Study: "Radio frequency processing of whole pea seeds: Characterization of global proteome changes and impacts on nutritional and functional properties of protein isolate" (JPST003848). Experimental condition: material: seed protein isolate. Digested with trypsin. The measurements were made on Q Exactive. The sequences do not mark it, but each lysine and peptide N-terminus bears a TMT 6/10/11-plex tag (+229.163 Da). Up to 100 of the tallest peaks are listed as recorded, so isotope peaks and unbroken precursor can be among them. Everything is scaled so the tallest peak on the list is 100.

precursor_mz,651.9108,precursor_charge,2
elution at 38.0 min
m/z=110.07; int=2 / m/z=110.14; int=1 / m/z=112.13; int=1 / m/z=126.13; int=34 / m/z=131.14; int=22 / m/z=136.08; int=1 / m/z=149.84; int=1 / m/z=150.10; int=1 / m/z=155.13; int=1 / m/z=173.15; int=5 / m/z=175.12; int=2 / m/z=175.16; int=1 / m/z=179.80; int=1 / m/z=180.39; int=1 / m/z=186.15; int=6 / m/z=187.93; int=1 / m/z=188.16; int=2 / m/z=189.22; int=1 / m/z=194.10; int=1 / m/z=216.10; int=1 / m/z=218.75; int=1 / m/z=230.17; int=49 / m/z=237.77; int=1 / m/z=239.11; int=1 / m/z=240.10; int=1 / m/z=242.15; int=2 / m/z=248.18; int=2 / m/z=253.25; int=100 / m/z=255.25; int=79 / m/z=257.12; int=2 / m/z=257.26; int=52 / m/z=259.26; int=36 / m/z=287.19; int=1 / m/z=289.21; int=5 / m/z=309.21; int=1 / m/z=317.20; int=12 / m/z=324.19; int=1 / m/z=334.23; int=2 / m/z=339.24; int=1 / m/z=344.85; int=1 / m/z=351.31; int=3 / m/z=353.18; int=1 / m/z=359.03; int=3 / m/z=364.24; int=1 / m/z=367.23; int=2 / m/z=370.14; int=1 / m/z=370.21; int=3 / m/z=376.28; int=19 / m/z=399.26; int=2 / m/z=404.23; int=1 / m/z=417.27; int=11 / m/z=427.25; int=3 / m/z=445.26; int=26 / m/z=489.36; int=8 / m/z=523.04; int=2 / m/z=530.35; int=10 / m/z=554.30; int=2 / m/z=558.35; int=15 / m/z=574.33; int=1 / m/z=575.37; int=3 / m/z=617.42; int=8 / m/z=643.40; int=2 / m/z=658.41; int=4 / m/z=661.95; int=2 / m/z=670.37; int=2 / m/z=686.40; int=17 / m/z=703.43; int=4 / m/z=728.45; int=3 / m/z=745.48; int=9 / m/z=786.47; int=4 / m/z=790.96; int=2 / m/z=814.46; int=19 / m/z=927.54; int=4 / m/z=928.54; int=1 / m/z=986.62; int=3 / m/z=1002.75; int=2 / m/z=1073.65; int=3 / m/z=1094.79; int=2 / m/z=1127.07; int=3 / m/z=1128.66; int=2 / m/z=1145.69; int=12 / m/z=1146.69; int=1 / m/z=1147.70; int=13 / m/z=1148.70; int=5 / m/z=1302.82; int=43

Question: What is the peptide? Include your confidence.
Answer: SQIQQLK
Match probability: 99%

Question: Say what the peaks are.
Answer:
- y1, 376.28
- y2, 489.36
- y3, 617.42
- y4, 745.48
- y6, 986.62
- b1, 317.20
- b2, 445.26
- b3, 558.35
- b4, 686.40
- b5, 814.46
- b6, 927.54
- y4-NH3, 728.45
- b2-H2O, 427.25
- a1, 289.21
- a2, 417.27
- a3, 530.35
- a4, 658.41
- a5, 786.47
- prec-NH3++, 643.40
- prec, 1302.82
- internal QIQ, 370.21
- whole tag, 230.17
- tag reporter, 126.13
- tag reporter, 131.14
- b6 isotope, 928.54

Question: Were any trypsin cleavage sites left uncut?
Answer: Missed cleavages: none.

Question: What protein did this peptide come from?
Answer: RNA binding protein snu13 (KIW84_041349, A0A9D4XCE2, Pisum sativum), residues 212 to 218; it is shared, with other genes numbering 1.